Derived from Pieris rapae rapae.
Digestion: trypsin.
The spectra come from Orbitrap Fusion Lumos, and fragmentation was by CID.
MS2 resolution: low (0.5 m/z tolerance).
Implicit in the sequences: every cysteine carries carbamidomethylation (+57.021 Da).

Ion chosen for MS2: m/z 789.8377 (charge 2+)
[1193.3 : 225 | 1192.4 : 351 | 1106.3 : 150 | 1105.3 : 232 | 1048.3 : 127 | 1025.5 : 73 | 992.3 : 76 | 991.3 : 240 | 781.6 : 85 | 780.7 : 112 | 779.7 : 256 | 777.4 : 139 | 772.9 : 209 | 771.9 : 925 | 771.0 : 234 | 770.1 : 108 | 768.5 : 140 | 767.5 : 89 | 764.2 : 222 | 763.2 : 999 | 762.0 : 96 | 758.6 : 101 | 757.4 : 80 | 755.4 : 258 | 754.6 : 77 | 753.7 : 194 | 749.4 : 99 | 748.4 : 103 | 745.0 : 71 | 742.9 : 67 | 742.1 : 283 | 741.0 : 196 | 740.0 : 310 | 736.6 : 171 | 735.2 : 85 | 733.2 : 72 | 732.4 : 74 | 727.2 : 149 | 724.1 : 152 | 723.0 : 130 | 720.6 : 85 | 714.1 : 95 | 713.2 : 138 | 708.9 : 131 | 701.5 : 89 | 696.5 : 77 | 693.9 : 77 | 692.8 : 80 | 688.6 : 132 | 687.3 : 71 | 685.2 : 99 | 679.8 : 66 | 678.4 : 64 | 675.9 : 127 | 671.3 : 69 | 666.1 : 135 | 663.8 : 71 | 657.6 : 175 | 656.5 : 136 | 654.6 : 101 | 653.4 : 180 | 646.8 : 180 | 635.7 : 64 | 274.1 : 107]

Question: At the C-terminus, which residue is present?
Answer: R, that is, arginine.

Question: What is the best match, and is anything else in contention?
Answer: {"SDAISGGPDITCDDR": "confident"}

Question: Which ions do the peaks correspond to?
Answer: 274.1 b3+; 653.4 y12++; 666.1 y5+; 679.8 y13-H2O++; 685.2 b8+; 991.3 y8+; 992.3 y8+ isotope; 1048.3 y9+; 1105.3 y10+; 1106.3 y10+ isotope; 1192.4 y11+; 1193.3 y11+ isotope

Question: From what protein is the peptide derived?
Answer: Protein transport protein Sec24C (PIBRA_LOCUS9152, A0A9P0TI80, Pieris brassicae), residues 1101 to 1115 (not unique: other genes encoding it, 1).

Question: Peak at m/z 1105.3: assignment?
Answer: That's y10+ at m/z 1105.3, in other words the last 10 residues (GGPDITCDDR), charge 1+.